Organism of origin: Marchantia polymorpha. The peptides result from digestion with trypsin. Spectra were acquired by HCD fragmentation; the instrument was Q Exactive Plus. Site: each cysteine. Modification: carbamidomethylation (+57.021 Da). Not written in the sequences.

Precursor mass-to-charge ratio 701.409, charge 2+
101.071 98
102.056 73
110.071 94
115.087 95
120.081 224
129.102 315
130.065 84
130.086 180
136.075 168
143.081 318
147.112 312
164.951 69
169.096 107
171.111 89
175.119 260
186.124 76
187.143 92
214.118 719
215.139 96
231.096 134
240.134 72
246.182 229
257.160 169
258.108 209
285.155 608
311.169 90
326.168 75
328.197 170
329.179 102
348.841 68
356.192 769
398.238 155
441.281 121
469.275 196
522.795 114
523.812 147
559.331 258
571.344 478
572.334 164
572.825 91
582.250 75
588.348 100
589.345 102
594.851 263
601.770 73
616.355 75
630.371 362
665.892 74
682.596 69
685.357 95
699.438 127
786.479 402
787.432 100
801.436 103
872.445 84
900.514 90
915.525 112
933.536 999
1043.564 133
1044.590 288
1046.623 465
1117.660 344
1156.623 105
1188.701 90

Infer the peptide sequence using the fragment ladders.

Precursor m/z 701.409, charge 2+, neutral mass 1400.803 Da.

y ions in order from the C-terminus, measured from water plus a proton (19.018):
y1 147.112: +128.094 = K
y2 246.182: +99.070 = V
y 571.344: +325.162 = a gap, not read here
y 699.438: +128.094 = K
y 786.479: +87.041 = S
y 933.536: +147.057 = F
y 1046.623: +113.087 = L/I
y 1117.660: +71.037 = A
y 1188.701: +71.041 = A
MH+ minus the last y ion: 213.11 = possibly G + R, or N + V (order not shown)

b-ion series, N-terminus onward, starting at 1.007 (a proton):
b2 143.081: +142.074 = perhaps A + A
b3 214.118: +71.037 = A
b4 285.155: +71.037 = A
b5 356.192: +71.037 = A
b6 469.275: +113.083 = L/I
b 1156.623: +687.348 = a gap, not read here
Delta mass, final b ion to full peptide (MH+ minus water): 227.18 = possibly K + V (order not shown)

Result: <gap 142.074>AAALFSK<gap 325.162>VK, incomplete where a mass is shown. Leu and Ile weigh the same, so both are written L.

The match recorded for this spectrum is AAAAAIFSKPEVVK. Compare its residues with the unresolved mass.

- AA: calculated 142.074, observed 142.074
- PEV: calculated 325.164, observed 325.162
The peptide's calculated mass is 1400.803 Da.

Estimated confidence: 99%
Fragment matches: 933.536 = y8; 356.192 = b5; 214.118 = b3; 285.155 = b4; 571.344 = y5; 1046.623 = y9; 786.479 = y7; 630.371 = y12++; 1117.660 = y10; 143.081 = b2; 129.102 = y1-H2O; 147.112 = y1; 594.851 = y11++; 559.331 = y10++; 246.182 = y2; 120.081 = immonium F; 469.275 = b6; 130.086 = y1-NH3; 328.197 = a5; 257.160 = a4; 523.812 = y9++; 699.438 = y6; 441.281 = a6; 915.525 = y8-H2O; 1156.623 = b12; 685.357 = b8-H2O; 115.087 = a2; 1188.701 = y11; 186.124 = a3; 326.168 = PEV internal; 665.892 = y13++; 102.056 = immonium E